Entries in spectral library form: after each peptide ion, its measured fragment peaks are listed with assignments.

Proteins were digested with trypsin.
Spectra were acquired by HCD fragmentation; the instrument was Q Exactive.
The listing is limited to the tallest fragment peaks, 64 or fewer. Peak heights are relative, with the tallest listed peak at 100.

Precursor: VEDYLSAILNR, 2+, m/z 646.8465
mass=101.071;height=7.7
mass=102.055;height=21.9 [Imm-E]
mass=110.071;height=8.7
mass=112.087;height=7.6 [Imm-R-17]
mass=116.070;height=7.0
mass=120.080;height=38.2
mass=129.102;height=15.6
mass=130.064;height=6.3
mass=130.086;height=8.4
mass=136.075;height=86.2 [Imm-Y]
mass=141.101;height=8.8
mass=147.112;height=12.9
mass=155.081;height=6.3
mass=157.071;height=6.1
mass=157.133;height=8.5 [int AI-28]
mass=158.091;height=12.2 [y1-17]
mass=159.091;height=12.7
mass=159.112;height=9.3
mass=169.096;height=6.7
mass=173.091;height=8.6
mass=173.127;height=7.9
mass=175.118;height=34.4 [y1]
mass=181.060;height=7.0
mass=183.112;height=20.3
mass=185.127;height=8.5 [int AI]
mass=187.107;height=8.8
mass=197.127;height=6.1
mass=199.179;height=8.1 [int IL-28]
mass=201.086;height=9.2
mass=201.122;height=81.3 [a2]
mass=213.086;height=7.3
mass=215.138;height=7.6
mass=227.065;height=10.2 [int ED-18]
mass=227.174;height=6.0 [int IL]
mass=228.133;height=7.7 [int LN]
mass=229.117;height=59.7 [b2]
mass=243.132;height=8.2
mass=245.075;height=20.8 [int ED]
mass=249.158;height=12.2 [int YL-28]
mass=251.101;height=36.3 [int DY-28]
mass=254.148;height=13.9 [int LSA-18]
mass=255.107;height=7.6
mass=272.134;height=22.1 [y2-17]
mass=272.159;height=14.6 [int LSA]
mass=277.153;height=9.2 [int YL]
mass=279.096;height=15.4 [int DY]
mass=289.160;height=16.3 [y2]
mass=344.143;height=49.5 [b3]
mass=368.191;height=6.7
mass=385.216;height=8.3 [y3-17]
mass=392.179;height=8.0 [int DYL]
mass=402.243;height=21.2 [y3]
mass=408.137;height=7.1 [int EDY]
mass=479.212;height=14.3 [a4]
mass=507.204;height=6.8 [b4]
mass=515.327;height=19.2 [y4]
mass=586.364;height=26.9 [y5]
mass=673.395;height=100.0 [y6]
mass=752.315;height=6.7
mass=786.478;height=51.7 [y7]
mass=865.398;height=6.3
mass=949.542;height=26.7 [y8]
mass=1064.568;height=44.9 [y9]
mass=1193.604;height=5.9 [y10]
Probability correct: 99%

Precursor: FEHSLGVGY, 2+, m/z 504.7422
mass=102.055;height=3.3 [Imm-E]
mass=110.071;height=78.3 [Imm-H]
mass=119.049;height=13.6
mass=120.081;height=32.4 [Imm-F]
mass=123.044;height=10.6
mass=129.102;height=15.0 [int GV-28]
mass=130.086;height=7.7
mass=136.076;height=100.0 [Imm-Y]
mass=143.118;height=4.9
mass=147.044;height=8.3
mass=147.113;height=7.5
mass=152.082;height=2.8
mass=156.077;height=4.1
mass=157.097;height=3.1 [int GV]
mass=165.054;height=52.0
mass=173.128;height=12.1 [int SL-28]
mass=175.119;height=5.7
mass=179.093;height=4.9
mass=181.097;height=3.9
mass=182.081;height=81.1 [y1]
mass=183.149;height=2.9
mass=185.165;height=6.5
mass=193.097;height=46.4
mass=201.123;height=7.5 [int SL]
mass=205.097;height=3.0
mass=207.088;height=4.7 [int HS-18]
mass=208.108;height=3.8
mass=209.092;height=3.3
mass=213.159;height=3.4
mass=221.092;height=3.0 [y2-18]
mass=221.103;height=4.3
mass=225.098;height=14.1 [int HS]
mass=239.102;height=52.4 [y2]
mass=249.098;height=9.4 [int EH-18]
mass=249.123;height=3.3 [a2]
mass=258.144;height=3.1 [int SLG]
mass=267.108;height=10.0 [int EH]
mass=277.093;height=2.9
mass=290.160;height=4.5
mass=292.128;height=3.4
mass=302.161;height=2.8
mass=336.130;height=4.8 [int EHS-18]
mass=354.139;height=3.1 [int EHS]
mass=364.125;height=3.4
mass=371.698;height=3.3
mass=378.156;height=2.8
mass=382.135;height=4.6
mass=395.204;height=3.4 [int HSLG]
mass=396.166;height=7.3 [b3-18]
mass=414.176;height=11.2 [b3]
mass=483.198;height=5.5 [b4-18]
mass=501.209;height=6.3 [b4]
mass=552.240;height=2.8
mass=596.280;height=3.2 [b5-18]
mass=614.292;height=3.8 [b5]
mass=643.321;height=3.2 [a6]
mass=653.302;height=3.6 [b6-18]
mass=671.313;height=14.7 [b6]
mass=742.386;height=5.9 [a7]
mass=752.373;height=6.0 [b7-18]
mass=770.382;height=18.3 [b7]
mass=796.404;height=4.2
mass=809.396;height=4.9 [b8-18]
mass=827.403;height=8.5 [b8]
Probability correct: 99%

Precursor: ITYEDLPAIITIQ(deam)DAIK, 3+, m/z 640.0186
mass=101.071;height=5.1
mass=102.055;height=5.6 [Imm-E]
mass=103.054;height=5.3
mass=110.071;height=20.0
mass=120.080;height=100.0
mass=129.102;height=18.5 [y1-18]
mass=130.065;height=7.5
mass=130.086;height=11.7 [y1-17]
mass=136.075;height=34.8 [Imm-Y]
mass=141.065;height=5.8
mass=141.101;height=6.2
mass=143.117;height=12.8
mass=147.112;height=15.3 [y1]
mass=157.133;height=6.3
mass=159.076;height=3.9
mass=159.091;height=5.9
mass=169.097;height=14.3
mass=169.133;height=3.8
mass=171.112;height=5.5
mass=175.118;height=6.4
mass=183.148;height=10.1
mass=185.092;height=4.0
mass=187.070;height=6.5
mass=187.143;height=22.7 [a2]
mass=197.128;height=7.4 [b2-18]
mass=199.179;height=7.3
mass=201.123;height=8.5
mass=207.112;height=6.4
mass=211.143;height=6.5
mass=215.138;height=14.3 [b2]
mass=217.096;height=6.0
mass=226.118;height=4.7
mass=227.065;height=4.1
mass=227.174;height=5.4
mass=229.116;height=5.9
mass=234.123;height=4.1
mass=235.107;height=5.4
mass=237.123;height=9.7
mass=243.133;height=4.7
mass=245.076;height=6.8
mass=249.122;height=5.0
mass=256.091;height=4.3
mass=260.196;height=4.2 [y2]
mass=261.156;height=4.2
mass=262.117;height=8.0
mass=263.101;height=4.3
mass=265.117;height=7.6
mass=282.180;height=6.7 [int LPA]
mass=286.138;height=5.5
mass=293.112;height=4.9
mass=316.113;height=7.1 [int Q(deam)DA]
mass=358.159;height=6.6 [int EDL]
mass=408.138;height=9.9 [int YED]
mass=414.716;height=8.1
mass=446.259;height=6.2 [y4]
mass=521.236;height=3.8
mass=575.298;height=7.4 [y5]
mass=688.385;height=8.6 [y6]
mass=731.371;height=11.2
mass=735.354;height=4.1 [b6]
mass=789.431;height=22.7 [y7]
mass=828.424;height=16.1
mass=902.515;height=9.4 [y8]
mass=903.438;height=7.2 [b8]
Probability correct: 99%